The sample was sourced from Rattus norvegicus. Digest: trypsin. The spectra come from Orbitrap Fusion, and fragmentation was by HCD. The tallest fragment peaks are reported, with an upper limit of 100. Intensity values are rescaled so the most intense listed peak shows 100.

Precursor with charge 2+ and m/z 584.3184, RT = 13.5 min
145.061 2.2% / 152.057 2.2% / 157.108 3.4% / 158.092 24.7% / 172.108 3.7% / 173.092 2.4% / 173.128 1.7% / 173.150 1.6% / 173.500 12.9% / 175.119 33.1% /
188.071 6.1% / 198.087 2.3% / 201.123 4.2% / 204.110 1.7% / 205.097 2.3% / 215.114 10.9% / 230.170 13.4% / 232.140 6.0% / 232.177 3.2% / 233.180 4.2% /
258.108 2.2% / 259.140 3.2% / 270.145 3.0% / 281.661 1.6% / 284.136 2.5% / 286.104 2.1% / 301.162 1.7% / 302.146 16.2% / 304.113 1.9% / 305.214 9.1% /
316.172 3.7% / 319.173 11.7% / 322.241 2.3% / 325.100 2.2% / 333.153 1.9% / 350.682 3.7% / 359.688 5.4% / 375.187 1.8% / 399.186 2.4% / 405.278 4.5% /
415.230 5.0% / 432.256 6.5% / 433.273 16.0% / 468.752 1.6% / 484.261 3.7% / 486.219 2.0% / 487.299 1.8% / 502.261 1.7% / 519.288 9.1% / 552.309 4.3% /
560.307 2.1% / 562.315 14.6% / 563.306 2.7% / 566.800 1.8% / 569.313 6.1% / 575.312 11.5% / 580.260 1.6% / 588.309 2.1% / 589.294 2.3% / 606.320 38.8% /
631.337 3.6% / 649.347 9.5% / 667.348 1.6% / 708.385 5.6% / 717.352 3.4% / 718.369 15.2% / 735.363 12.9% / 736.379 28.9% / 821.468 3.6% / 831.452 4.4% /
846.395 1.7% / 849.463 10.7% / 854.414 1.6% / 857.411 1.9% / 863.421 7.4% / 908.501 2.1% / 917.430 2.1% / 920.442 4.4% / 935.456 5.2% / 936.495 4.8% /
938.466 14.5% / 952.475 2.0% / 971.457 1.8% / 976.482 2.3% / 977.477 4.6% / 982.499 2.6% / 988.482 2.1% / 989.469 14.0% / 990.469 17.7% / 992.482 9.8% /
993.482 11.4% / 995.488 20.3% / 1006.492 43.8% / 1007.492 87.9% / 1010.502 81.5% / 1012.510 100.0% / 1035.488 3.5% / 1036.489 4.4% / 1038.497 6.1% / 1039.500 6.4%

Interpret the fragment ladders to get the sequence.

The 2+ precursor ion, m/z 584.3184, has neutral mass 1166.622 Da.

y-ion ladder, read starting at the C-terminus, from H2O plus a proton (19.018):
y1 175.119: +156.101 = R
y2 232.140: +57.021 = G
y3 319.173: +87.033 = S
y4 432.256: +113.083 = L/I
y5 519.288: +87.032 = S
y6 606.320: +87.032 = S
y7 735.363: +129.043 = E
From: last y ion; to: whole peptide (MH+); difference: 432.27 = Q with the terminal +304.21

b ions read from the N-terminal end; the starting point is a proton (1.007):
b1 433.273: +432.266 = Q with the terminal +304.21
b2 562.315: +129.042 = E
b3 649.347: +87.032 = S
b4 736.379: +87.032 = S
b5 849.463: +113.084 = L/I
b6 936.495: +87.032 = S
Difference between MH+ less water and the last b ion: 213.12 = tentatively G + R, or N + V, order unknown

The assignment is (+304.21)-QESSLSGR, and calculation gives its mass as 1166.622 Da. Telling L from I takes more than these masses.

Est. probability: 99%
Fragment annotation:
mz,ion
157.108,y1-H2O+
158.092,y1-NH3+
175.119,y1+
215.114,y2-NH3+
232.140,y2+
286.104,int ESS-H2O
301.162,y3-H2O+
302.146,y3-NH3+
304.113,int ESS
305.214,tag ion
319.173,y3+
375.187,int SSLS
405.278,a1+
415.230,y4-NH3+
432.256,y4+
433.273,b1+
502.261,y5-NH3+
519.288,y5+
562.315,b2+
575.312,prec-H2O++
588.309,y6-H2O+
589.294,y6-NH3+
606.320,y6+
631.337,b3-H2O+
649.347,b3+
708.385,a4+
717.352,y7-H2O+
718.369,b4-H2O+
735.363,y7+
736.379,b4+
821.468,a5+
831.452,b5-H2O+
849.463,b5+
908.501,a6+
936.495,b6+
976.482,b7-NH3+